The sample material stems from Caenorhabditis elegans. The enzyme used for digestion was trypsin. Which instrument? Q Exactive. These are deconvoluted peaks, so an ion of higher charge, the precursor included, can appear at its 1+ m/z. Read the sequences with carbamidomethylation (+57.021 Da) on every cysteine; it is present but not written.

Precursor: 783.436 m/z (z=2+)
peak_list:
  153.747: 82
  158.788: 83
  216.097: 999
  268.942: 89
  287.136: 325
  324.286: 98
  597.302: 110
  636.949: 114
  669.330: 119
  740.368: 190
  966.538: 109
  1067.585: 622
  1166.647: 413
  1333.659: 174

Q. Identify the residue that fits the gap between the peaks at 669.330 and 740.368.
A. Delta = 71.038; match: alanine (A) (residue mass 71.037).

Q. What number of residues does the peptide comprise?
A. The peptide has 14 residues.

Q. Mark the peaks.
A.
- 669.330: y5
- 740.368: y6 +A
- 966.538: y8 +LI
- 1067.585: y9 +T
- 1166.647: y10 +V
- 216.097: b2 +NT
- 287.136: b3 +A

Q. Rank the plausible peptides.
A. NTALVTLIALHDER, high, 99%

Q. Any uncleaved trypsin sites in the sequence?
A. None present.

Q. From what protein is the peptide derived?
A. TOG domain-containing protein (gcn-1, B3CJ34), residues 707 to 720.